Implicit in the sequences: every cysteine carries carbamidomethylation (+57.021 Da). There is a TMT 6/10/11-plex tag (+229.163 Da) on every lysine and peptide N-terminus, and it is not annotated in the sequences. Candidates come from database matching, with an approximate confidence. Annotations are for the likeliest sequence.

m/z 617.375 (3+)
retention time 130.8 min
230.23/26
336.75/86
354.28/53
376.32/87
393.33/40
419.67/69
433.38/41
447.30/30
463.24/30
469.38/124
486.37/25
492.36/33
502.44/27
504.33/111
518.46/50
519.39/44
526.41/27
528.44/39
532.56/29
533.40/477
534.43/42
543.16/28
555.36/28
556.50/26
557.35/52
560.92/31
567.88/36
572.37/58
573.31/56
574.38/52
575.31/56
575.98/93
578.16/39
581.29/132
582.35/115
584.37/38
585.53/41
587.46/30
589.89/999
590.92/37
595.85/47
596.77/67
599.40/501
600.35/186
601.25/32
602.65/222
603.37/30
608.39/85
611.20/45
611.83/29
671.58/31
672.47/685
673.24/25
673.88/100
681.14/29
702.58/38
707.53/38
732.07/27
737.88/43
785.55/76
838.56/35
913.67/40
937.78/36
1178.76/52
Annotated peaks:
ion	m/z
y1	376.32
y2	447.30
y3	504.33
y4	575.31
y5	672.47
y5^2	336.75
y6	785.55
y6^2	393.33
y7	913.67
y9^2	572.37
b5	707.53
b5^2	354.28
b6	838.56
b7^2	469.38
b8^2	533.40
b9	1178.76
b9^2	589.89
b11^2	673.88
b12^2	702.58
y3-H2O	486.37
b9-H2O^2 or b9-NH3^2	581.29
Call: LAVGHMVQLPAGAK
Posterior probability: 99%
Also possible: nothing close
Elemental formula: C78[13C]8H146N20[15N]2O20S
Explained intensity: 56%
Backbone bonds with an ion: 9 of 13
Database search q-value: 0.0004
Source protein: Lanosterol 14-alpha demethylase (Cyp51a1, Q8K0C4)
Protein positions: 46-59
Protein's organism: Mus musculus
Neutral mass: 1849.103 Da
Residues the ladder does not order: L1-H5

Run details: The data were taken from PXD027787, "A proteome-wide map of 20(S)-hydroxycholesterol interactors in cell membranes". In terms of species, the sample is from Mus musculus. Recorded for this sample: strain: NIH3T3; material: cell lysate; extract: biotinylated 20(S)-hydroxycholesterol probe pulldown; method: TMT10plex labelling, real-time search. The enzyme used for digestion was trypsin. Spectra were acquired by CID fragmentation. Fragments were measured at unit resolution, so match them within 0.5 m/z.